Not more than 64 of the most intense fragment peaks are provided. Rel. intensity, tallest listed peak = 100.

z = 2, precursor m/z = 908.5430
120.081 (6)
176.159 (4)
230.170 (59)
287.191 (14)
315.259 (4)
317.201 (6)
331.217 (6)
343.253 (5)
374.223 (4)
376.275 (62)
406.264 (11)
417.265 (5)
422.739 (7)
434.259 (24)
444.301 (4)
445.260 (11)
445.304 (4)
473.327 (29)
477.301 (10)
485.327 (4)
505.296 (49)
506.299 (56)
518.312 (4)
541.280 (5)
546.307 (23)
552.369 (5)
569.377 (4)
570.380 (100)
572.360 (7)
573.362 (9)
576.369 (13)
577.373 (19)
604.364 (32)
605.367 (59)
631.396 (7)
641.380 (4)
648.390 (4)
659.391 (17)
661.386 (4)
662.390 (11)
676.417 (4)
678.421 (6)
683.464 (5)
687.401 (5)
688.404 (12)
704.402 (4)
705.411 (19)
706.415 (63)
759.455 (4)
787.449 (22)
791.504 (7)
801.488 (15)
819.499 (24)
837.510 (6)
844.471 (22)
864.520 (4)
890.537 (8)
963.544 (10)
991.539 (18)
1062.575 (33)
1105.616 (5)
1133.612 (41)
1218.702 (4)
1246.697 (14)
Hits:
  [TMT6plex]-SGATLQGFAAIPPK[TMT6plex] (prob. 0.99)
Elemental formula: C78[13C]8H140N18[15N]2O22
Precursor mass error: +3.0 ppm
Intensity explained: 49%
Cleavages seen: 13 of 13
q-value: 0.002
From protein: RH39096p (CtsK2, A1ZAU4)
Location: 310-323
Observed mass: 1815.071 Da
Peak assignments: 570.38 is y3; 376.28 is y1; 230.17 is whole tag; 1133.61 is b10; 1062.58 is b9; 473.33 is y2; 546.31 is b4; 844.47 is b7; 787.45 is b6; 991.54 is b8; 659.39 is b5; 1246.70 is b11; 445.26 is b3; 963.54 is a8; 631.40 is a5; 120.08 is imm(F); 317.20 is b1; 552.37 is y3-18; 417.27 is a3; 683.46 is y4; 1105.62 is a10; 759.46 is a6; 518.31 is a4; 374.22 is b2; 641.38 is b5-18; 1218.70 is a11

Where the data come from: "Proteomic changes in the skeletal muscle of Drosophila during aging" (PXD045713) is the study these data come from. Organism of origin: Drosophila melanogaster. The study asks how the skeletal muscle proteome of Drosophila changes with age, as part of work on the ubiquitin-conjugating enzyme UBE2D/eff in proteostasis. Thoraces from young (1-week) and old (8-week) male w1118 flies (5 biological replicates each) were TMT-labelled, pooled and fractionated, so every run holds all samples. Sample details: run type: fraction series; strain: w1118; material: thorax (skeletal muscle), male; mixed conditions: age 1 week and 8 weeks; fraction: 3. Digestion was done with trypsin. Spectra were acquired by HCD fragmentation; the instrument was Orbitrap Fusion.